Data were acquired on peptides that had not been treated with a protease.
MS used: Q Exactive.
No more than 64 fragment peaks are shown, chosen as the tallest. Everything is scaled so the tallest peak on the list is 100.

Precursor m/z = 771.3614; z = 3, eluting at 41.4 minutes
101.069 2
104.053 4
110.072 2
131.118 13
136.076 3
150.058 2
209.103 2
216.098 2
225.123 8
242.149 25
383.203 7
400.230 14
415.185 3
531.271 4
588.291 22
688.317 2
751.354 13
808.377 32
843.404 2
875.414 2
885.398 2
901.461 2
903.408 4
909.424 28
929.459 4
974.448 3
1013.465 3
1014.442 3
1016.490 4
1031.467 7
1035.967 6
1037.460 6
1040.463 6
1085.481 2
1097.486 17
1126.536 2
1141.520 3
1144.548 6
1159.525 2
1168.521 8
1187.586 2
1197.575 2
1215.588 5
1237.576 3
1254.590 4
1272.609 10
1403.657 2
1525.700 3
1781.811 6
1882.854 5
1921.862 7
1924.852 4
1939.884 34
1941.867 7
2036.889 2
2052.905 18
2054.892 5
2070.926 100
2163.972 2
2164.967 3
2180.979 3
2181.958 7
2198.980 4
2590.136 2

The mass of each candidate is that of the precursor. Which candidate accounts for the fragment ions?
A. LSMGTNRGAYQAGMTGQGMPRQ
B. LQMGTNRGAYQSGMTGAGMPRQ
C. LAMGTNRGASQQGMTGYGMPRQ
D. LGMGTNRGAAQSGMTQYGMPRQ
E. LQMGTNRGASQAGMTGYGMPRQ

Option E. Matched ions (b and y): 5 for A, 11 for B, 14 for C, 10 for D and 22 for E.

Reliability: 99%
Annotated peaks: y(3) = 400.230 | y(4) = 531.271 | y(5) = 588.291 | y(6) = 751.354 | y(7) = 808.377 | y(8) = 909.424 | y(9) = 1040.463 | y(10) = 1097.486 | y(11) = 1168.521 | y(18) = 1882.854 | y(19) = 1939.884 | y(20) = 2070.926 | y(20)++ = 1035.967 | y(21) = 2198.980 | b(2) = 242.149 | b(9) = 929.459 | b(10) = 1016.490 | b(11) = 1144.548 | b(12) = 1215.588 | b(13) = 1272.609 | b(14) = 1403.657 | b(18) = 1781.811 | y(3)-NH3 = 383.203 | y(19)-H2O = 1921.862 | y(20)-H2O = 2052.905 | y(21)-H2O = 2180.979 | y(21)-NH3 = 2181.958 | b(2)-NH3 = 225.123 | b(11)-H2O = 1126.536 | b(12)-H2O = 1197.575 | b(13)-H2O = 1254.590 | a(9) = 901.461 | a(12) = 1187.586 | internal-TN = 216.098 | imm M = 104.053 | imm Y = 136.076